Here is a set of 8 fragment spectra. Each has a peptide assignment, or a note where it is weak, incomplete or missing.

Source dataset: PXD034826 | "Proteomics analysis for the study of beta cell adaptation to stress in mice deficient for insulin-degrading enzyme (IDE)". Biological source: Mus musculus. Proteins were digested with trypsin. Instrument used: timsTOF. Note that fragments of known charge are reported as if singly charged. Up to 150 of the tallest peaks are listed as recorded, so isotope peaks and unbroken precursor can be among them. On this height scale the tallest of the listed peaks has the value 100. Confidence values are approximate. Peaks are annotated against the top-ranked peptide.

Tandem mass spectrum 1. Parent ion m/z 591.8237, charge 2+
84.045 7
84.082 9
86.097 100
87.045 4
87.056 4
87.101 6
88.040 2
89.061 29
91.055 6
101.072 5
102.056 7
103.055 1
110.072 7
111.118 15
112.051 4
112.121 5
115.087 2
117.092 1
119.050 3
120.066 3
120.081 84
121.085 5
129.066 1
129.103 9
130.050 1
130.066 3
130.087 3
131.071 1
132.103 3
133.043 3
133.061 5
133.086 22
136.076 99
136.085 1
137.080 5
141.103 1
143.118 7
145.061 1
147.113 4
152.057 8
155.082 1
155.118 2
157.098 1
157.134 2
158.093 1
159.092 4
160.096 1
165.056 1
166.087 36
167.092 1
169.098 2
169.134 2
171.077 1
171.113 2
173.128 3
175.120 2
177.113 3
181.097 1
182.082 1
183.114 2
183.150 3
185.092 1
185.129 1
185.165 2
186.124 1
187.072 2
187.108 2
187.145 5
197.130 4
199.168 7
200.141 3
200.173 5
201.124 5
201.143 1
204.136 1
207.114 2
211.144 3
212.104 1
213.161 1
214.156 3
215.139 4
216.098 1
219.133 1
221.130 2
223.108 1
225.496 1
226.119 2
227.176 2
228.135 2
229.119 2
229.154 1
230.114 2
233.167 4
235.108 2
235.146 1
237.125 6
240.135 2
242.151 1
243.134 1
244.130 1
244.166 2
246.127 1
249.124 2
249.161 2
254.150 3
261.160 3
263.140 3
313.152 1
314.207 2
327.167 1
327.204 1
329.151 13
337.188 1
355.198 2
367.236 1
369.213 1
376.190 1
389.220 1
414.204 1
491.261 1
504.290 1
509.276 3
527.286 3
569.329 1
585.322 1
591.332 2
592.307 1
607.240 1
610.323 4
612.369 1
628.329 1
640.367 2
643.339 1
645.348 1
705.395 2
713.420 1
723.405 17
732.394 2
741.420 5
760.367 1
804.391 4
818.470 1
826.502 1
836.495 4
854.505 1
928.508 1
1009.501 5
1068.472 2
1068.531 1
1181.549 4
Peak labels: 86.10 L/I immonium, 136.08 Y immonium, 120.08 F immonium, 166.09 y1, 723.41 b8-H2O, 329.15 y2, 129.10 int(VG-CO), 87.10 L/I immonium M+1, 187.15 int(TL-CO), 741.42 b8, 121.09 F immonium M+1, 137.08 Y immonium M+1, 197.13 int(PV), 215.14 int(TL), 836.50 b9-H2O, 527.29 int(PVGTTA), 211.14 b2, 183.15 a2, 254.15 int(PVG), 169.13 int(PV-CO), 355.20 int(PVGT), 640.37 b7, 167.09 y1 M+1, 367.24 b4, 826.50 a9, 854.51 b9, 713.42 a8, 612.37 a7, 157.10 int(VG), 569.33 b6
Top candidate: LPVGTTATLYF
Match confidence: tentative, 60%
Not ruled out: anything else, tentative, 40%

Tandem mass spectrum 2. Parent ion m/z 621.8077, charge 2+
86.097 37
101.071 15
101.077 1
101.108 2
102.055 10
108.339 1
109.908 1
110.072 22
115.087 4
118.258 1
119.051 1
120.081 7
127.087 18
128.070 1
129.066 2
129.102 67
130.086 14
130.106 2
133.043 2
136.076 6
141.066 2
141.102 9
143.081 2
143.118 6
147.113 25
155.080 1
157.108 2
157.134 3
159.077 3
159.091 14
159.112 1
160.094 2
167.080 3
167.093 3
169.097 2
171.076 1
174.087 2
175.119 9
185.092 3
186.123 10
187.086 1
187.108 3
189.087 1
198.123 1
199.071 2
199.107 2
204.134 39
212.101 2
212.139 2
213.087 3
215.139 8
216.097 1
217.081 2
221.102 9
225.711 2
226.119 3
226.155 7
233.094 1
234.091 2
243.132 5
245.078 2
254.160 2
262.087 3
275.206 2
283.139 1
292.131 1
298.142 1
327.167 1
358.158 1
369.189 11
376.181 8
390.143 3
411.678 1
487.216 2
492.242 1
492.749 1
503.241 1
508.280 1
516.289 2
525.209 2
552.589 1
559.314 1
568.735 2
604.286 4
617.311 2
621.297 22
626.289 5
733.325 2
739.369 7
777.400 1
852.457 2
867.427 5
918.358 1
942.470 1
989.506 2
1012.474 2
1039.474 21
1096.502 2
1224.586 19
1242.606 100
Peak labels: 1242.61 p, 129.10 y1-H2O, 204.13 y2, 86.10 L/I immonium, 147.11 y1, 1039.47 b9, 101.07 Q immonium, 130.09 y1-NH3, 369.19 b3, 186.12 y2-H2O, 376.18 y4, 739.37 b6, 867.43 b7, 626.29 b5, 187.11 y2-NH3, 254.16 b2, 1096.50 b10, 487.22 y5-NH3, 101.11 K immonium, 130.11 y1-H2O M+1
Top candidate: RPDQQ[Deamidated]LQGDGK
Match confidence: tentative, 60%
Not ruled out: RPDQ[Deamidated]QLQGDGK, tentative, 40%

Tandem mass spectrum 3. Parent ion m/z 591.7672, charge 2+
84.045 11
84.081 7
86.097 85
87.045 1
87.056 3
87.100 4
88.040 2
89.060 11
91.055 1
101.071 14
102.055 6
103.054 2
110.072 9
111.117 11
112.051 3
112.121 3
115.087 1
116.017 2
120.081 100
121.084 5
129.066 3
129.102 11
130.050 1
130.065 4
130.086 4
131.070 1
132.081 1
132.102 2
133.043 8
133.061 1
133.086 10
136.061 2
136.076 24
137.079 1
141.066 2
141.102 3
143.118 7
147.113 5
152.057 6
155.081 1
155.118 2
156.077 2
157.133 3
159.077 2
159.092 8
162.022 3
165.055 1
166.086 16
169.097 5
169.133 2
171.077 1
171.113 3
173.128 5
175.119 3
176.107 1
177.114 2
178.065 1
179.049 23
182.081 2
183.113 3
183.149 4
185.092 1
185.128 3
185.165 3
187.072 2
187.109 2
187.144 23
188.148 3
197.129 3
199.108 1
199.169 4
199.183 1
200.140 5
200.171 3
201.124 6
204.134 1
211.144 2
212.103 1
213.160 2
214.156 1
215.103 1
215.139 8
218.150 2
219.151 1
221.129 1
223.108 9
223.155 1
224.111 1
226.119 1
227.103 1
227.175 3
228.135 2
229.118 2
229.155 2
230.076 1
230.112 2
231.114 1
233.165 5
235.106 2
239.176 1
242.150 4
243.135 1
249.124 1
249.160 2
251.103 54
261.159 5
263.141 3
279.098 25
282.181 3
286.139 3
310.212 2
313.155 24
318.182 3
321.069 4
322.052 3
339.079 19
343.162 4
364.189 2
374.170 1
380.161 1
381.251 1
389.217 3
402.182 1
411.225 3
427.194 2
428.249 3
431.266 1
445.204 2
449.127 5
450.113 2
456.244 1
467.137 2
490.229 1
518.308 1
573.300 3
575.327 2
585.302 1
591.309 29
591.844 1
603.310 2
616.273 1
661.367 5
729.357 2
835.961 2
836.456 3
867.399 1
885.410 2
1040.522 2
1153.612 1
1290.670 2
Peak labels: 120.08 F immonium, 86.10 L/I immonium, 179.05 y1, 339.08 y2, 101.07 Q immonium, 84.05 Q-NH3 immonium, 133.04 C(cam) immonium, 143.12 a2, 121.08 F immonium M+1, 449.13 y3-H2O, 343.16 b4, 321.07 y2-H2O, 87.10 L/I immonium M+1, 286.14 b3, 428.25 a5, 171.11 b2, 318.18 int(GLF), 389.22 int(FLQ), 467.14 y3, 603.31 b6, 450.11 y3-NH3, 88.04 D immonium, 230.08 int(GDG), 402.18 int(LQC[Carbamidomethyl]), 456.24 b5, 431.27 int(GLFL), 585.30 b6-H2O
Top candidate: LGDGLFLQC[Carbamidomethyl]C[Carbamidomethyl]
Match confidence: good, 90%
Not ruled out: none found

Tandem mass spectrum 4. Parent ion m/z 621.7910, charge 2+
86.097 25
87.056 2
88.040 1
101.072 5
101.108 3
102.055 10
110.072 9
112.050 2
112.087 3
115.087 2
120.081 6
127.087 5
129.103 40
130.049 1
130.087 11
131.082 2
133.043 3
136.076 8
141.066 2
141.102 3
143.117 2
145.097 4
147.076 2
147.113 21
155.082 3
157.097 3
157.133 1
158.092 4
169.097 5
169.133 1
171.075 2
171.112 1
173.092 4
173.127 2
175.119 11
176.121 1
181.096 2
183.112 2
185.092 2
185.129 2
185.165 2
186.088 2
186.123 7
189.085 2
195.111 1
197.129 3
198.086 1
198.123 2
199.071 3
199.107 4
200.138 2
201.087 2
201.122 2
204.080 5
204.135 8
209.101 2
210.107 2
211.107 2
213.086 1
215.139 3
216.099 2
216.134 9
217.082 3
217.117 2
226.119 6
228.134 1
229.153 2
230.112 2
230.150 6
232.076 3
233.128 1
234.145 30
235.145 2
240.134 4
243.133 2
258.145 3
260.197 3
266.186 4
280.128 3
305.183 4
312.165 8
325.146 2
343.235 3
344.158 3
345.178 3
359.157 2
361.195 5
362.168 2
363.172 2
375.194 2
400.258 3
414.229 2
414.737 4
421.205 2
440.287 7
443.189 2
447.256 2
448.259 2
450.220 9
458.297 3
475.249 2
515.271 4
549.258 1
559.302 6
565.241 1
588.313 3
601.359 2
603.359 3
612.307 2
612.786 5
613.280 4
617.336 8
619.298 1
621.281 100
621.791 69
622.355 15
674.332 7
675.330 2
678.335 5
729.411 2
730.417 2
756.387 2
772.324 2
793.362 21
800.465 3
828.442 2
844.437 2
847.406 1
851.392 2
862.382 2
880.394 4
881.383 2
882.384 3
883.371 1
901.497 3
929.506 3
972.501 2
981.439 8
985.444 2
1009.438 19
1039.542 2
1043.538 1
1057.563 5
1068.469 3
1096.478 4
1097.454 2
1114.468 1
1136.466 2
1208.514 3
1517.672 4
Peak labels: 621.79 p++, 129.10 y1-H2O, 234.15 y2, 147.11 y1, 793.36 b6, 1009.44 b8, 130.09 y1-NH3, 102.06 E immonium, 450.22 y4, 216.13 y2-H2O, 981.44 a8, 136.08 Y immonium, 120.08 F immonium, 612.79 p-H2O++, 678.34 b5, 361.20 b2, 880.39 b7, 1096.48 b9, 515.27 b4, 345.18 y3-H2O, 1068.47 a9, 882.38 y8, 112.09 R-NH3 immonium, 101.11 K immonium, 862.38 b7-H2O, 217.12 y2-NH3, 88.04 D immonium, 565.24 y5
Top candidate: [Carbamidomethyl]-RFPGYDSESK
Match confidence: fair, 65%
Not ruled out: anything else, speculative, 35%

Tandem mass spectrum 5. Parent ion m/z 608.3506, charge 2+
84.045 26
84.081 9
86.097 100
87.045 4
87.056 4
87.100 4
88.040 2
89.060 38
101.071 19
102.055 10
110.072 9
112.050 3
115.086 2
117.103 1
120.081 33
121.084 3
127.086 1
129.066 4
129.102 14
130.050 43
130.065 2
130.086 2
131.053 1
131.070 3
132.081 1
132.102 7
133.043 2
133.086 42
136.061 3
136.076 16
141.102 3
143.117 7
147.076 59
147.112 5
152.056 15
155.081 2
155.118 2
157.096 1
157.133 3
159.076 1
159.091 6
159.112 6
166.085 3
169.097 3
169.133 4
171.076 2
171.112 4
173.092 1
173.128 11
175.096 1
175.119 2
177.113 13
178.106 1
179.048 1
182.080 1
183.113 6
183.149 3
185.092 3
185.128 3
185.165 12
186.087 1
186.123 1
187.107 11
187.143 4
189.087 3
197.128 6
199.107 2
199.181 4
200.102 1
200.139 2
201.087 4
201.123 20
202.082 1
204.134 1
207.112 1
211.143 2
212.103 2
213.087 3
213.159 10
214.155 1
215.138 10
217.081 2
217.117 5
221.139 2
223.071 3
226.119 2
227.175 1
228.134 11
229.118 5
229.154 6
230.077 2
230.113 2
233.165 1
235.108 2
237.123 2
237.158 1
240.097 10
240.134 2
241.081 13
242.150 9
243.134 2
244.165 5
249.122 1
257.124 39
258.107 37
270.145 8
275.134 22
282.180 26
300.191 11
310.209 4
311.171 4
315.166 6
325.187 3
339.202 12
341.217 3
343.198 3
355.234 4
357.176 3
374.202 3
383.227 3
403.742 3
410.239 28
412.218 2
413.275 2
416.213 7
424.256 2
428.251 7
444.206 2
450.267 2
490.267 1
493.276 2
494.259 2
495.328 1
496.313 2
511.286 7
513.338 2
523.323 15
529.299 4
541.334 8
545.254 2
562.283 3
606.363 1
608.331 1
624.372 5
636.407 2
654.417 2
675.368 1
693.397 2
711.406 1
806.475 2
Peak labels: 86.10 L/I immonium, 147.08 y1, 130.05 y1-NH3, 257.12 y2-H2O, 258.11 y2-NH3, 282.18 b3-H2O, 84.05 Q-NH3 immonium, 275.13 y2, 201.12 b2, 101.07 Q immonium, 523.32 b6-H2O, 300.19 b3, 173.13 a2, 242.15 int(LGA), 541.33 b6, 416.21 int(TSVQ), 315.17 int(SVQ), 183.11 b2-H2O, 355.23 int(LGAI), 87.10 L/I immonium M+1, 129.07 y1-H2O, 341.22 int(VLGA), 374.20 y3, 343.20 int(GAIT), 562.28 y5, 357.18 y3-NH3, 513.34 a6, 413.28 b4, 654.42 b7, 636.41 b7-H2O, 444.21 y4-NH3, 545.25 y5-NH3, 675.37 y6, 131.05 y1-NH3 M+1
Top candidate: LSVLGAITSVQQ
Match confidence: firm, 99%
Not ruled out: none found

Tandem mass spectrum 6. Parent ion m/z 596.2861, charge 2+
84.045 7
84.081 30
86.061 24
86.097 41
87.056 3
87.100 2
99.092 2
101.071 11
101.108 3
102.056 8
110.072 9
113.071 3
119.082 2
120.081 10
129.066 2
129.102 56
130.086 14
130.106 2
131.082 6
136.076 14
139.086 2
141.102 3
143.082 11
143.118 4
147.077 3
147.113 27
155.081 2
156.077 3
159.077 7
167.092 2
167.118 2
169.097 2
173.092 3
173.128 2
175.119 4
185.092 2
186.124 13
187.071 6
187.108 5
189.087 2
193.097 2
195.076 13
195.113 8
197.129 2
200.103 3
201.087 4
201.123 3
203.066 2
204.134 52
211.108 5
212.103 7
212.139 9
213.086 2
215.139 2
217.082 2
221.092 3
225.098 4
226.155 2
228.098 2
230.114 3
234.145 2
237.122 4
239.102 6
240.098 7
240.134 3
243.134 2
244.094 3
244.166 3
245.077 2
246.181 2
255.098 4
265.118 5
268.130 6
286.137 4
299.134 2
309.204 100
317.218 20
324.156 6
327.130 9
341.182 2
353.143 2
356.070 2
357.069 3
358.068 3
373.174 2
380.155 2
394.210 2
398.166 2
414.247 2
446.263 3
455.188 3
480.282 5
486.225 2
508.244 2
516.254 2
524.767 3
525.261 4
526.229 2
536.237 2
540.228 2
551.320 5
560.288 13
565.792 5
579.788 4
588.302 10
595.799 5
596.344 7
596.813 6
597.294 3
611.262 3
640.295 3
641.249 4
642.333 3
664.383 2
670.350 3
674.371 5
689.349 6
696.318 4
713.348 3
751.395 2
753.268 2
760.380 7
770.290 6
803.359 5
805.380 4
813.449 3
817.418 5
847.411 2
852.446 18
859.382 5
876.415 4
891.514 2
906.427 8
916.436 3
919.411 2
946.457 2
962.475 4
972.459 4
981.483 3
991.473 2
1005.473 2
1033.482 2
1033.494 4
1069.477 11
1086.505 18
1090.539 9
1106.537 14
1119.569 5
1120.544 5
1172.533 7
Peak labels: 129.10 y1-H2O, 84.08 K-NH3 immonium, 147.11 y1, 317.22 y3, 130.09 y1-NH3, 120.08 F immonium, 110.07 H immonium, 102.06 E immonium, 84.05 E-H2O immonium, 159.08 b2, 131.08 a2, 1120.54 y10, 817.42 y7, 1033.49 y9, 670.35 y6, 101.11 K immonium, 446.26 y4, 228.10 b3-H2O, 130.11 y1-H2O M+1, 246.18 y2, 946.46 y8, 508.24 y9-H2O++
Top candidate: ASSEFSHEAVK
Match confidence: good, 85%
Not ruled out: anything else, speculative, 15%

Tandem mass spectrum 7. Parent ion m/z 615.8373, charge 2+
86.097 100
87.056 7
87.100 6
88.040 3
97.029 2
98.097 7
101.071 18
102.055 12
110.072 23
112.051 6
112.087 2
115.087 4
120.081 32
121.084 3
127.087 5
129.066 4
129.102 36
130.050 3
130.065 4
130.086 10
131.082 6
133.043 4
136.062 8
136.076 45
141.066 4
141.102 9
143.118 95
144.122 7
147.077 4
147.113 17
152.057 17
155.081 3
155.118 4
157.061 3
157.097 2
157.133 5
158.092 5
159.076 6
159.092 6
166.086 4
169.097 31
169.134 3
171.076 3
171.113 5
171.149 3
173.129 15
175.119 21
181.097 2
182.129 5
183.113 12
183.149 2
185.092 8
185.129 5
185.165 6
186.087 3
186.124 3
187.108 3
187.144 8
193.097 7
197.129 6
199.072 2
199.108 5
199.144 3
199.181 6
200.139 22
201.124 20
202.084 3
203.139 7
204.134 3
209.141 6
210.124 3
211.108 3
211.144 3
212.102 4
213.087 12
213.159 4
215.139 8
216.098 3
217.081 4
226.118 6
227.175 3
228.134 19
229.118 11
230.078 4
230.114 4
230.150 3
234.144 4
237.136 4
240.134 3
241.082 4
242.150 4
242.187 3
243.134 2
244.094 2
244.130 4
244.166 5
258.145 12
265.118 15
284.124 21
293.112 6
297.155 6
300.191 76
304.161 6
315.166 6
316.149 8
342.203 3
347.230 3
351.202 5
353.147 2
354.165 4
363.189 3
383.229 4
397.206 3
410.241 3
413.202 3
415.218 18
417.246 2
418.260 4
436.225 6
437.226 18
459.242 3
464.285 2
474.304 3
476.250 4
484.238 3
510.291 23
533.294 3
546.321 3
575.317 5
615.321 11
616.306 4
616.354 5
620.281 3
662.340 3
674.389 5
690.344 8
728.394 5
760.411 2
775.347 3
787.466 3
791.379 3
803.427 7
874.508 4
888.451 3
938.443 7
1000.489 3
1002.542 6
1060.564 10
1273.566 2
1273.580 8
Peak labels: 86.10 L/I immonium, 143.12 a1, 129.10 y1-H2O, 200.14 a2, 228.13 b2, 101.07 Q immonium, 147.11 y1, 258.15 int(GSL), 1060.56 y10, 130.09 y1-NH3, 690.34 y6, 803.43 y7, 87.06 N immonium, 144.12 a1 M+1, 87.10 L/I immonium M+1, 297.16 b3-H2O, 315.17 b3, 171.11 b1, 575.32 y5, 476.25 y4, 234.14 y2, 240.13 int(GSL-H2O), 342.20 int(LID), 410.24 b4-H2O, 88.04 D immonium, 210.12 b2-H2O
Top candidate: [Carbamidomethyl]-IGSLIDVNQSK
Match confidence: fair, 75%
Not ruled out: anything else, speculative, 25%

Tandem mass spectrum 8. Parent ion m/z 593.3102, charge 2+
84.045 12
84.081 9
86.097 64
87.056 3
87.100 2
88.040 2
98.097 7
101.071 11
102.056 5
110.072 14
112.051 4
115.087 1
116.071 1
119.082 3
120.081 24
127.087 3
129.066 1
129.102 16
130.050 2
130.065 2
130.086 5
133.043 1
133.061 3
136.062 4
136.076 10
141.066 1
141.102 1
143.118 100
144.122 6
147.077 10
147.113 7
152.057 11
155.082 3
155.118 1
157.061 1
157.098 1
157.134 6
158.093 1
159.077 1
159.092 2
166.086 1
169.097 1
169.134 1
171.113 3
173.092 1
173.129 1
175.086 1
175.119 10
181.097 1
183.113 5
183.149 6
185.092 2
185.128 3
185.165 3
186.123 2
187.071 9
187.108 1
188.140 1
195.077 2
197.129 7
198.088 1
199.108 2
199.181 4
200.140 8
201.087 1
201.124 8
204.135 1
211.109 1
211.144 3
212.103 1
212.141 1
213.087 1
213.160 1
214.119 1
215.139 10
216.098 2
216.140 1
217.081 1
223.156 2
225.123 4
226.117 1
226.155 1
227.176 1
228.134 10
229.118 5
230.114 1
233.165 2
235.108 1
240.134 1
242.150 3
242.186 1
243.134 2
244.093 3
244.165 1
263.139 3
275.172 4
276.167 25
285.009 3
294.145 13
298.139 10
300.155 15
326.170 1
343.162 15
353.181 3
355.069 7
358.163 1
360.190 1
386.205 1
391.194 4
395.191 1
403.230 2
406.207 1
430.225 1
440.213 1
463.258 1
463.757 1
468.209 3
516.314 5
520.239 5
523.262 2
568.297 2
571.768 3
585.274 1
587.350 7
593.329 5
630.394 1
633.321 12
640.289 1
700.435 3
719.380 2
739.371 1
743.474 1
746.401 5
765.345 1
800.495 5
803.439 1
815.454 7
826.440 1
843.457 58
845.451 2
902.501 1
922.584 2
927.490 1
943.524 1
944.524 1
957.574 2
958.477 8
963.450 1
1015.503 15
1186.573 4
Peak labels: 143.12 a1, 86.10 L/I immonium, 843.46 y7, 276.17 y2, 1015.50 y9, 343.16 b3, 84.05 E-H2O immonium, 633.32 y5, 175.12 y1, 215.14 int(LE-CO), 228.13 b2, 958.48 y8, 200.14 a2, 183.15 int(PL-CO), 144.12 a1 M+1, 746.40 y6, 102.06 E immonium, 520.24 y4, 391.19 y3, 225.12 int(LE-H2O), 199.18 int(LL-CO), 171.11 b1, 211.14 int(PL), 568.30 int(PLLED), 87.10 L/I immonium M+1, 185.09 int(DP-CO), 88.04 D immonium, 243.13 int(LE), 326.17 int(DPL), 227.18 int(LL), 158.09 y1-NH3, 213.09 int(DP), 217.08 int(DT), 440.21 b4, 358.16 int(LED), 216.14 int(LE-CO) M+1
Top candidate: [Carbamidomethyl]-LGDPLLEDTR
Match confidence: good, 85%
Not ruled out: anything else, speculative, 15%